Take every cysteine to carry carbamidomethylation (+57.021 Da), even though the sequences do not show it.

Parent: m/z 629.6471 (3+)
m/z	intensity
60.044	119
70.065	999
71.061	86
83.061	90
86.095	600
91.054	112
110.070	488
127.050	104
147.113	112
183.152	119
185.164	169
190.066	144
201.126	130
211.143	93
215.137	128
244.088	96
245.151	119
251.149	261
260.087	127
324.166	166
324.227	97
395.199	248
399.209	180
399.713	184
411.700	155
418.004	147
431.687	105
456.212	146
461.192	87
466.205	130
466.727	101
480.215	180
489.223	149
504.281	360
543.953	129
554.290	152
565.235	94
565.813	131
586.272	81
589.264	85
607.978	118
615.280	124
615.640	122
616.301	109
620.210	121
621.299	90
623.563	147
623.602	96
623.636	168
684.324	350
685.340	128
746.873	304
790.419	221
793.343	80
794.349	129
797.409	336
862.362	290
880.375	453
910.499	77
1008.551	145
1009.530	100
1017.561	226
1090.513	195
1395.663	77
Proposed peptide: (carb)-TLHPEDGSPIIVEHGDK
Match confidence: moderate, 70%
Close rivals: none of these, very low, 30%
Observed mass: 1885.919 Da
Peak labels:
y1	147.113
y4	456.212
y6	684.324
y7	797.409
y7^2	399.209
y8	910.499
y9^2	504.281
y13	1395.663
y14^2	746.873
b3	395.199
b5	621.299
b7	793.343
b8	880.375
b9^2	489.223
b10	1090.513
b8-H2O	862.362
b8-H2O^2	431.687
b9-H2O^2	480.215
precursor-H2O^3	623.636
internal PI	211.143
internal LH	251.149
internal DGS	260.087
internal PII	324.227
Imm-S	60.044
Imm-P	70.065
Imm-L/I	86.095
Imm-H	110.070
y7^2 iso1	399.713

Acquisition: Sample from Haloferax mediterranei ATCC 33500. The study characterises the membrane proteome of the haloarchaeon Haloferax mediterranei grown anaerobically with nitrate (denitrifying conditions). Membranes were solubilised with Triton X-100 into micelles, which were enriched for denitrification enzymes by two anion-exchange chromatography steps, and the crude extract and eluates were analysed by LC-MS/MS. Recorded for this sample: strain: R-4 (ATCC 33500); material: membrane fraction (detergent micelles); genotype: wild type; treatment: anaerobic with 50 mM nitrate (denitrifying); time: 6 days anaerobic incubation; medium: 20% salt water with 0.5% yeast extract; extract: Triton X-100 solubilised membrane proteins; method: reversed-phase peptide LC, positive ESI QTOF, Auto MS/MS. enzyme=trypsin. Frag. method: CID.